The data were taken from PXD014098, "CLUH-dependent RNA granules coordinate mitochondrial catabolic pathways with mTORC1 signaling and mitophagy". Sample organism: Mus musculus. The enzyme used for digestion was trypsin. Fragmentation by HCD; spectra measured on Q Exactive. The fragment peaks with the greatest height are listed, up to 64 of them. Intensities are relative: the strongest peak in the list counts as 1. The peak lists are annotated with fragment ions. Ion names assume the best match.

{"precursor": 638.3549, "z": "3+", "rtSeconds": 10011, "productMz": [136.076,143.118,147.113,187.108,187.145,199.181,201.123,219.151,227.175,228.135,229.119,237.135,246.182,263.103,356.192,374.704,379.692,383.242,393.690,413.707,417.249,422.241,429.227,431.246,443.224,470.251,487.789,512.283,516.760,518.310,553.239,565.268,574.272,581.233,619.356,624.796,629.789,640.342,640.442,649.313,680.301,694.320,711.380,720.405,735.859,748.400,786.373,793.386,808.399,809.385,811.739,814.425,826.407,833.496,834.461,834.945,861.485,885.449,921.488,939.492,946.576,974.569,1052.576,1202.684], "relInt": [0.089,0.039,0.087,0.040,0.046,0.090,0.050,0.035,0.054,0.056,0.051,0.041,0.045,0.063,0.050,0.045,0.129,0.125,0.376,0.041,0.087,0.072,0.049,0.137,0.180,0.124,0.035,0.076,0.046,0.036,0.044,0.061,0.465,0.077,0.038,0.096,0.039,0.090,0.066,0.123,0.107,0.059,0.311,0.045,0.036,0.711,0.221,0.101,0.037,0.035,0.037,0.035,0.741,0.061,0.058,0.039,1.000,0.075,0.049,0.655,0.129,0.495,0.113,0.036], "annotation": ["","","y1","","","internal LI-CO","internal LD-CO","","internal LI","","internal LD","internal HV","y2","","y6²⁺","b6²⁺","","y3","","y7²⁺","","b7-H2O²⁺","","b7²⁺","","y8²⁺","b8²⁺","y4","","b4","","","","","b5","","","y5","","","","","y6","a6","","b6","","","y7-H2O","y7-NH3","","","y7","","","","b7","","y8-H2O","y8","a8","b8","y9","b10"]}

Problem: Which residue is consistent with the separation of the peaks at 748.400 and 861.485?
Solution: The match is leucine or isoleucine (L/I): gap 113.085, residue mass 113.084.

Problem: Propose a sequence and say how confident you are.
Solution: FRTLTELILDAQEHVK
Confidence: 99%

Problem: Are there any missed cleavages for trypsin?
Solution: 1 missed, following R2.

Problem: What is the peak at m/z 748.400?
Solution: m/z 748.400 represents b6, namely the first 6 residues (FRTLTE), charge 1+.

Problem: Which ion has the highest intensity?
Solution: What appears at m/z 861.485 is b7, namely the first 7 residues (FRTLTEL), charge 1+.

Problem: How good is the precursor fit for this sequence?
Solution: Theory gives m/z 638.3545; the error is then +0.6 ppm.